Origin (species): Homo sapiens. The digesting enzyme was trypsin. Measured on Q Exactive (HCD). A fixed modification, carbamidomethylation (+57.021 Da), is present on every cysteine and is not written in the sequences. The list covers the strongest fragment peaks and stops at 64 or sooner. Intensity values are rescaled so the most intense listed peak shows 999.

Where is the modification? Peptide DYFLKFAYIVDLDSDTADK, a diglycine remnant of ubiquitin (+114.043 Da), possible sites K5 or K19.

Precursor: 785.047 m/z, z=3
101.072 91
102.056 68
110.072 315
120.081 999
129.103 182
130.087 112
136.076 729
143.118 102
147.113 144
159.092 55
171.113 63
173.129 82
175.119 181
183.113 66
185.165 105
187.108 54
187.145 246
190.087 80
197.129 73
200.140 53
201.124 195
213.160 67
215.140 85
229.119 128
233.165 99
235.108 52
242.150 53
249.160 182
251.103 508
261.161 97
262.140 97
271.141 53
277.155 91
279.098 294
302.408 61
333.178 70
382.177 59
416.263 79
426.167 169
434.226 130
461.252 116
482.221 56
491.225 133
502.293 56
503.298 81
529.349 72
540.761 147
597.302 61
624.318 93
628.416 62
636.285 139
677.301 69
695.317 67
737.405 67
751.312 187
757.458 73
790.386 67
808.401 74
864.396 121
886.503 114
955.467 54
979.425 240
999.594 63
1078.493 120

Result: site K5, DYFLK(gg)FAYIVDLDSDTADK. There is a fit between y1 at 147.113, y7 at 751.312 and y9 at 979.425 and K5, and none between y1 at 147.113, y7 at 751.312 and y9 at 979.425 and K19.

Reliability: near certain, 99%
Marked peaks:
120.081,immonium F
136.076,immonium Y
251.103,a2
279.098,b2
979.425,y9
201.124,int. DL-CO
751.312,y7
129.103,y1-H2O
249.160,int. YI-CO
426.167,b3
147.113,y1
636.285,y6
434.226,y4
229.119,int. DL
864.396,y8
1078.493,y10
461.252,int. K(gg)FA
130.087,y1-NH3
185.165,int. IV-CO
233.165,int. FL-CO
261.161,int. FL
262.140,y2
624.318,int. K(gg)FAY
277.155,int. YI
503.298,int. FLK(gg)
333.178,y3
213.160,int. IV
382.177,int. FAY
235.108,int. AY
Likely interfering peptide: EEYHTHLAVLYLEEVLLQR/3 at m/z 785.75, with y1 175.119, y3 416.263, y4 529.349, y5 628.416, y6 757.458, y7 886.503